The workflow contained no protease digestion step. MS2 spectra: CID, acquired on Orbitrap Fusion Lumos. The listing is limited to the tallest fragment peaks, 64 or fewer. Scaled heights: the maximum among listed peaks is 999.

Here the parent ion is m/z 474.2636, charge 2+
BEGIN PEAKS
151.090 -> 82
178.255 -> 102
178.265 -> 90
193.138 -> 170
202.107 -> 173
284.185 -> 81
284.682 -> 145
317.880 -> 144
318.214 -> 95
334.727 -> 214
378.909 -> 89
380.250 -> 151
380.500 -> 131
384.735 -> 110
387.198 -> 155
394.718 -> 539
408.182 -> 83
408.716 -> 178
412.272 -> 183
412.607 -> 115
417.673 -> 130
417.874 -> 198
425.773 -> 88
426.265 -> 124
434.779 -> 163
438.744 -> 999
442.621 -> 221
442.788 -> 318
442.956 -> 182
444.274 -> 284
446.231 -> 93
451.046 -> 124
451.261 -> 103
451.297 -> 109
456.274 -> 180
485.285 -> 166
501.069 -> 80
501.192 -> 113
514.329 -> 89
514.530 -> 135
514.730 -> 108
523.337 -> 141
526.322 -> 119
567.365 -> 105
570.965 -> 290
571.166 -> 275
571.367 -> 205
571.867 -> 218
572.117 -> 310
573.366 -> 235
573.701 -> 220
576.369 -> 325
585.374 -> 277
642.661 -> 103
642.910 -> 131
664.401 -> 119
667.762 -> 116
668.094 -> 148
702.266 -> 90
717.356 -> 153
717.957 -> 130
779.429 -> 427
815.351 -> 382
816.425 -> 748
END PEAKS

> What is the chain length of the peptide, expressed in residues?
9 residues.

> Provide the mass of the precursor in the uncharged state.
From (m/z − 1.00728) × 2 we get 946.513 Da.

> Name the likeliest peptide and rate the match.
APDAKSFVL (secure)

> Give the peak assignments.
b8^2: 408.72
y8^2: 438.74
y6: 664.40
b7: 717.36
y7: 779.43
b8: 816.43

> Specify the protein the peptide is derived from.
Galectin-1 (LGALS1, P09382), residues 25 to 33.

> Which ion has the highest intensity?
m/z 438.744 is labelled y8^2, which refers to the last 8 residues (PDAKSFVL), charge 2+.

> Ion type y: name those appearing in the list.
y6, y7 and y8.